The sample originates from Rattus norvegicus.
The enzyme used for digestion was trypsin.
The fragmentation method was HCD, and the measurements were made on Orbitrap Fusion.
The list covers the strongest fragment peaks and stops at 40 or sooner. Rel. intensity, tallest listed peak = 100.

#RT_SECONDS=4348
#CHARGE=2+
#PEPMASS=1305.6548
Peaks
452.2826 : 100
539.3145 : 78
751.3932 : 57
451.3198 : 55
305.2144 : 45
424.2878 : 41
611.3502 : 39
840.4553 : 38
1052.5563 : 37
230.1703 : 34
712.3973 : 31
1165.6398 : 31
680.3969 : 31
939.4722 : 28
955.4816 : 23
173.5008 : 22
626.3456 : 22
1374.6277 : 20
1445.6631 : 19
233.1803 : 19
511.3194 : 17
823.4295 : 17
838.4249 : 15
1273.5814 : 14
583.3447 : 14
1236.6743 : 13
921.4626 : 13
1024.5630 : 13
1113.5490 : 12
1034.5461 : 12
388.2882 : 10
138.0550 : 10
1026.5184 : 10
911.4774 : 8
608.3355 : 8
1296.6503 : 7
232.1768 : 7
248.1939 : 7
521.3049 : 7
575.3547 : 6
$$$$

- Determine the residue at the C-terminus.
  That is lysine (K).

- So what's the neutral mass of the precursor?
  Neutral mass = 2 × (m/z − 1.00728) = 2609.295 Da.

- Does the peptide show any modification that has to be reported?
  Yes, the following: a TMTpro tag on the N-terminus, carbamidomethylation on C11, carbamidomethylation on C17 and a TMTpro tag on K18.

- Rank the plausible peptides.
  1) (tmtpro)-FSPDSTLLATC(cam)SADQTC(cam)K(tmtpro) 0.99

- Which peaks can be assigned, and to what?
  305.2144 → cleaved tag
424.2878 → a_1
451.3198 → y_1
452.2826 → b_1
511.3194 → a_2
521.3049 → b_2-18
539.3145 → b_2
611.3502 → y_2
712.3973 → y_3
751.3932 → b_4
823.4295 → y_4-17
838.4249 → b_5
840.4553 → y_4
911.4774 → a_6
921.4626 → b_6-18
939.4722 → b_6
955.4816 → y_5
1024.5630 → a_7
1026.5184 → y_6
1034.5461 → b_7-18
1052.5563 → b_7
1113.5490 → y_7
1165.6398 → b_8
1236.6743 → b_9
1273.5814 → y_8
1296.6503 → p-18(2+)
1374.6277 → y_9
1445.6631 → y_10

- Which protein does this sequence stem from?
  Target of rapamycin complex subunit LST8 (Mlst8, Q9Z2K5), residues 228 to 245 (other genes whose proteins hold it: 1).

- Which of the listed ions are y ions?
  y1, y2, y3, y4, y5, y6, y7, y8, y9 and y10.

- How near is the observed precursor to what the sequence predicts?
  We calculate m/z 1305.6554, so the error is -0.5 ppm.

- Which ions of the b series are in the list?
  b1, b2, b4, b5, b6, b7, b8 and b9.